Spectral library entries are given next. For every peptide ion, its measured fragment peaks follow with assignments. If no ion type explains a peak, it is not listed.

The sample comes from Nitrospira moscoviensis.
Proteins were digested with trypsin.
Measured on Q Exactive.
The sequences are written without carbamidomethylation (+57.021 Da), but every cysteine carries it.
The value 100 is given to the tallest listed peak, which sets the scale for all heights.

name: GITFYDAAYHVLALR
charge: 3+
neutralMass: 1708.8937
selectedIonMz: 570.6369
moz: [120.080, 136.075, 143.117, 171.112, 175.118, 221.127, 235.105, 244.163, 249.122, 254.149, 272.160, 279.097, 350.135, 472.322, 646.338, 708.449, 871.508, 1013.578, 1128.594]
h: [74, 68, 100, 34, 23, 82, 23, 18, 14, 12, 9, 13, 14, 20, 13, 29, 14, 14, 17]
ion: ["Imm-F", "Imm-Y", "a2", "b2", "y1", "int(TF-CO)", "int(AY)", "a3", "int(TF)", "b3-H2O", "b3", "int(YD)", "int(YDA)", "y4", "y11(2+)", "y6", "y7", "y9", "y10"]
Match confidence: 99%

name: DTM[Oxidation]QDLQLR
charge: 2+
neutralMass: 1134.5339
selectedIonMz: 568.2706
moz: [84.045, 86.097, 101.071, 175.119, 189.087, 288.201, 416.259, 529.339, 644.367, 755.388, 772.419]
h: [30, 77, 30, 100, 50, 43, 49, 91, 93, 47, 88]
ion: ["Imm-Q-NH3", "Imm-L/I", "Imm-Q", "y1", "a2", "y2", "y3", "y4", "y5", "y6-NH3", "y6"]
Match confidence: 99%

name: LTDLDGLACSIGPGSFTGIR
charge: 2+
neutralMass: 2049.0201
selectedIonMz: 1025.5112
moz: [175.118, 197.127, 215.138, 286.140, 312.153, 330.164, 345.220, 357.177, 445.192, 593.336, 834.445, 874.447, 891.463, 1004.545, 1091.572, 1251.618, 1322.640, 1607.760]
h: [22, 14, 21, 15, 17, 32, 14, 15, 16, 13, 37, 19, 100, 25, 32, 66, 80, 22]
ion: ["y1", "b2-H2O", "b2", "int(LDG)", "b3-H2O", "b3", "y3", "int(DGLA)", "int(TDLD)", "y5", "y8", "y9-NH3", "y9", "y10", "y11", "y12", "y13", "y16"]
Match confidence: 99%

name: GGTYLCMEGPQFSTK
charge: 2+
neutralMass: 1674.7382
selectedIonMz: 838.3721
moz: [120.080, 130.086, 136.075, 198.086, 226.117, 335.191, 361.150, 474.232, 707.376, 764.390, 893.432, 1024.472, 1184.495]
h: [26, 17, 100, 20, 24, 24, 23, 20, 28, 86, 33, 40, 31]
ion: ["Imm-F", "y1-NH3", "Imm-Y", "b3-H2O", "int(PQ)", "y3", "b4-H2O", "b5-H2O", "y6", "y7", "y8", "y9", "y10"]
Match confidence: 99%